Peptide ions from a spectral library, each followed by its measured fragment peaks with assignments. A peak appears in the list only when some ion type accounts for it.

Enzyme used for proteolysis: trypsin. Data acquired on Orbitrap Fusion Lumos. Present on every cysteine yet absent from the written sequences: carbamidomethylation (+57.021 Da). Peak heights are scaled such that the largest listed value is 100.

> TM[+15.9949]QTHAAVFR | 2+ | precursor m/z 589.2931
110.071	20	H immonium
120.081	22	F immonium
175.119	48	y(1)
242.150	26	AAV internal
456.742	39	y(8)-NH3^2+
492.292	36	y(4)
563.331	76	y(5)
580.284	23	precursor-H2O^2+
700.387	100	y(6)
801.431	86	y(7)
912.473	24	y(8)-NH3
929.485	90	y(8)
Probability: 0.99

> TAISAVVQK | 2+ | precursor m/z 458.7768
129.102	24	y(1)-H2O
145.097	71	a(2)
147.113	24	y(1)
155.082	19	b(2)-H2O
173.092	51	b(2)
257.161	16	y(2)-H2O
258.145	48	y(2)-NH3
275.172	25	y(2)
357.214	19	y(3)-NH3
374.240	49	y(3)
473.310	12	y(4)
544.346	25	y(5)
631.378	100	y(6)
744.459	51	y(7)
Probability: 0.99

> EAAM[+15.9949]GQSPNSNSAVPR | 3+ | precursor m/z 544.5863
175.119	22	y(1)
212.103	21	PN internal
255.145	28	y(2)-NH3
272.172	66	y(2)
371.239	40	y(3)
401.148	50	b(4)-H2O
442.277	66	y(4)
529.308	100	y(5)
643.349	50	y(6)
673.259	23	b(7)-H2O
691.268	14	b(7)
713.357	23	y(7)-NH3
730.383	52	y(7)
827.404	36	y(8)-NH3
844.433	53	y(8)
924.451	57	y(9)-NH3
941.467	45	y(9)
Probability: 0.99